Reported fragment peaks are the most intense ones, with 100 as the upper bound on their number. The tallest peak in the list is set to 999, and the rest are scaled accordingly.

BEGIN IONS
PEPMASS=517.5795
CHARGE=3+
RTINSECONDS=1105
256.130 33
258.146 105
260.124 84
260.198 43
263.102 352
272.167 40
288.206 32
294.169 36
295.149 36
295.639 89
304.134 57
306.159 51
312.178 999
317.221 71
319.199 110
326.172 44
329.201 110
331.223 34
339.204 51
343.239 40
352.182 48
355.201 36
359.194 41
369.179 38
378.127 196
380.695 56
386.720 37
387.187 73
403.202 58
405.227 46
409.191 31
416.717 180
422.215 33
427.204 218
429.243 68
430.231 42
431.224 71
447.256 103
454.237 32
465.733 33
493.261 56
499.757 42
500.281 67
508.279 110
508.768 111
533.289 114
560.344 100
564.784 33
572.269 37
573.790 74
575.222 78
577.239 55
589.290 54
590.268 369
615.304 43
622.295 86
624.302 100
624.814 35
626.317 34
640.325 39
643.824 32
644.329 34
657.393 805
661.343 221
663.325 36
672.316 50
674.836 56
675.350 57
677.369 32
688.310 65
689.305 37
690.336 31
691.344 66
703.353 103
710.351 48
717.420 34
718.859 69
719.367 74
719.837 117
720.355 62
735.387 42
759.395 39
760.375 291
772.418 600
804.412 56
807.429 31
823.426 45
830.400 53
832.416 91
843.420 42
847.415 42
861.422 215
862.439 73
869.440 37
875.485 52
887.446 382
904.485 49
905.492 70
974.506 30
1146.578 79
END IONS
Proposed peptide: MATTDGLTGLYN[+0.9840]HR
Estimated confidence: very high
PTMs: deamidation on N12
Precursor error: -1.8 ppm
Share of listed intensity explained: 32%
Measured neutral mass: 1549.717 Da
Peak identities: y2-H2O 294.169, y2-NH3 295.149, y4 2+ 295.639, b3 304.134, y2 312.178, y5 2+ 352.182, y6 2+ 380.695, internal TDGL 387.187, y7-H2O 2+ 422.215, y3 427.204, y10-H2O 2+ 564.784, y10 2+ 573.790, b6 577.239, y4 590.268, y11-H2O 2+ 615.304, y11 2+ 624.302, y12 2+ 674.836, y5 703.353, y13 2+ 710.351, y6 760.375, y7-H2O 843.420, y7 861.422, y8 974.506

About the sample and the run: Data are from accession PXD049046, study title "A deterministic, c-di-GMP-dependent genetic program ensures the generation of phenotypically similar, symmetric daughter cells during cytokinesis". Species of origin: Myxococcus xanthus. Sample conditions: material: cells; treatment: biotin 100 µM and cephalexin 35 µg/ml; time: 4 h; medium: 1% CTT liquid medium; extract: streptavidin enrichment of biotinylated proteins, on-bead tryptic digest. Protease: trypsin. Fragmentation by HCD; spectra measured on Orbitrap Exploris 480.